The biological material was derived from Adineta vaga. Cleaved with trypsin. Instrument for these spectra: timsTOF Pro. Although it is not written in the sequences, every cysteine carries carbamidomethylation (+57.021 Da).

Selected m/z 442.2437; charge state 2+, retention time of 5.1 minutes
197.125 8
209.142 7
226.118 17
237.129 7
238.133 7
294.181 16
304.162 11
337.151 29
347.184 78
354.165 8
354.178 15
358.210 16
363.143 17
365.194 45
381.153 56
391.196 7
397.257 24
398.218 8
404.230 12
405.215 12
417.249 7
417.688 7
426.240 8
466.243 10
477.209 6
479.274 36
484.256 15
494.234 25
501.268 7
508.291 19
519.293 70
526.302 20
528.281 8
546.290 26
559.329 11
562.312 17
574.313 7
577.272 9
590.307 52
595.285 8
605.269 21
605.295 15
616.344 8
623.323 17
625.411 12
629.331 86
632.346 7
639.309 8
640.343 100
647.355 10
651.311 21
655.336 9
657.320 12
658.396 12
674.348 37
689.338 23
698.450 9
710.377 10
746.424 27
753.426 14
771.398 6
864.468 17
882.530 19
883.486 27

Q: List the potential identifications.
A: HVQPQFK
Confidence: 0.85

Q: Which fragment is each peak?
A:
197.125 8 ?
209.142 7 a2
226.118 17 ?
237.129 7 ?
238.133 7 ?
294.181 16 y2
304.162 11 ?
337.151 29 ?
347.184 78 b3-H2O
354.165 8 ?
354.178 15 int(QPQ)
358.210 16 ?
363.143 17 ?
365.194 45 b3
381.153 56 ?
391.196 7 ?
397.257 24 ?
398.218 8 ?
404.230 12 y3-H2O
405.215 12 y3-NH3
417.249 7 ?
417.688 7 ?
426.240 8 ?
466.243 10 ?
477.209 6 ?
479.274 36 ?
484.256 15 ?
494.234 25 ?
501.268 7 ?
508.291 19 ?
519.293 70 y4
526.302 20 ?
528.281 8 ?
546.290 26 ?
559.329 11 ?
562.312 17 a5
574.313 7 ?
577.272 9 ?
590.307 52 b5
595.285 8 ?
605.269 21 ?
605.295 15 ?
616.344 8 ?
623.323 17 ?
625.411 12 ?
629.331 86 ?
632.346 7 ?
639.309 8 ?
640.343 100 ?
647.355 10 y5
651.311 21 ?
655.336 9 ?
657.320 12 ?
658.396 12 ?
674.348 37 ?
689.338 23 ?
698.450 9 ?
710.377 10 ?
746.424 27 y6
753.426 14 ?
771.398 6 ?
864.468 17 ?
882.530 19 ?
883.486 27 precursor

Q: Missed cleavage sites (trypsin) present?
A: Zero missed sites.